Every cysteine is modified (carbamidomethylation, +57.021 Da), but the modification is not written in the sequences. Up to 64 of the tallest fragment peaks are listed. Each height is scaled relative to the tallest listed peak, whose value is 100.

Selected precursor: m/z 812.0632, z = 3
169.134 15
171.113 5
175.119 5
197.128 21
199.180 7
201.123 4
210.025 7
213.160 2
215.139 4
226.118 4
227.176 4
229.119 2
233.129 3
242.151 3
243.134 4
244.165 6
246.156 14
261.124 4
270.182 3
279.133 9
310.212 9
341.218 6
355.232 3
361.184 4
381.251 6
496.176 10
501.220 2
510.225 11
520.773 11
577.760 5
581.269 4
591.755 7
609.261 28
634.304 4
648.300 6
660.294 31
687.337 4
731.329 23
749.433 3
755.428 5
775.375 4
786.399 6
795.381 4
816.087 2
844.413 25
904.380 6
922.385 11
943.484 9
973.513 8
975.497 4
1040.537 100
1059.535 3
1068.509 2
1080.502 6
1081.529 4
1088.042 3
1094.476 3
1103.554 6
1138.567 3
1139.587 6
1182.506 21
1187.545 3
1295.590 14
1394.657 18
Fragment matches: y1 +R (175.119), y2 +A (246.156), y3 +D (361.184), y6 +PSD (660.294), y7 +A (731.329), y8 +I (844.413), y9 +V (943.484), y10 +P (1040.537), y10++ (520.773), b4 (496.176), b5 +I (609.261), b8 +PES (922.385), b9++ +P (510.225), b10 +Y (1182.506), b10++ (591.755), b11 +L (1295.590), b11++ (648.300), b12 +V (1394.657), b8-H2O (904.380), b9-H2O++ (501.220), a5 (581.269), VP-CO internal (169.134), VP internal (197.128), LV internal (213.160), PY-CO internal (233.129), PY internal (261.124), LVP internal (310.212), PVIA internal (381.251), PESPYL internal (687.337)
Likeliest peptide: NDEHIPESPYLVPVIAPSDDAR
Confidence in the match: 99%
Modified residues: none
Molecular formula: C107H164N28O37
Theoretical neutral mass: 2433.1812 Da
Mass error: -5.5 ppm
Protein: Filamin-B (FLNB, O75369)
Residues: 2267-2288
Organism: Homo sapiens

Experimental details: Taxon: Homo sapiens. The sample: material: lung tissue; clinical group: lung adenocarcinoma tumor; method: nanoLC-MS/MS, Q Exactive Plus, data-dependent, label-free. For these spectra the fragmentation method was HCD.